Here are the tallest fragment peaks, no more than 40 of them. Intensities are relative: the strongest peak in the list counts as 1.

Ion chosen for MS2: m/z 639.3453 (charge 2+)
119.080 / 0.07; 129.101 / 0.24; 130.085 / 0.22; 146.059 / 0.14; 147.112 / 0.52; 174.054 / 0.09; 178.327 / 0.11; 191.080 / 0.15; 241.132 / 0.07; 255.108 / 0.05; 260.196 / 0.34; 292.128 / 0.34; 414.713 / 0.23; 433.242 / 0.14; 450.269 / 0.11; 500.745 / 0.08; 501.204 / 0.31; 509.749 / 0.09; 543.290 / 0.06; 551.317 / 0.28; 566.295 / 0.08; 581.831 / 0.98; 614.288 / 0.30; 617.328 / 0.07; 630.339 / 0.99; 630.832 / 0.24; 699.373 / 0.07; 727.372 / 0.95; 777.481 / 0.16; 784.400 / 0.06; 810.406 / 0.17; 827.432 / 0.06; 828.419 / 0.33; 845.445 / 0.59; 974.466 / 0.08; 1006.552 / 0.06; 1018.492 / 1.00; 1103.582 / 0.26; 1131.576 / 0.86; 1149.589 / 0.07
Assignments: 147.112 y1 +K | 260.196 y2 +L | 450.269 y3 +W(kyn) | 551.317 y4 +T | 777.481 y6 +LI | 1006.552 y8 +ND | 581.831 y9^2 +R | 501.204 b4 | 614.288 b5 +L | 727.372 b6 +I | 828.419 b7 +T | 414.713 b7^2 | 1018.492 b8 +W(kyn) | 509.749 b8^2 | 1131.576 b9 +L | 566.295 b9^2 | 129.101 y1-H2O | 130.085 y1-NH3 | 433.242 y3-NH3 | 255.108 b2-NH3 | 810.406 b7-H2O | 500.745 b8-H2O^2 | 699.373 a6 | 1103.582 a9 | 630.339 precursor-H2O^2 | 630.832 precursor-NH3^2 | 292.128 int TW(kyn)
Ranking:
  DRNDLITW(kyn)LK [fairly high]
Modifications: oxidation to kynurenine on W8
Monoisotopic mass: 1276.6776 Da
Precursor mass error: -1.2 ppm
Matched intensity: 85%
Bond coverage: 8 of 9
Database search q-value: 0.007
Measured neutral mass: 1276.676 Da
Residues the ladder does not order: N3-D4

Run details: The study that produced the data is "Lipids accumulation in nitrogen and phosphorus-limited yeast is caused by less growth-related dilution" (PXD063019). Organisms in this study: Yarrowia lipolytica and Rhodotorula toruloides. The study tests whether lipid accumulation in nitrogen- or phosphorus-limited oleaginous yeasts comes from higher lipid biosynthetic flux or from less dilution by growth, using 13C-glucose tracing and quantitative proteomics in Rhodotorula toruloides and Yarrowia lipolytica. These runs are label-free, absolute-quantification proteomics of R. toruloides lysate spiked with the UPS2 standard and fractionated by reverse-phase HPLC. Sample conditions: strain: IFO0880; material: cells; method: label-free data-dependent acquisition, Orbitrap Fusion Lumos. Protease: trypsin. Dissociation method: HCD.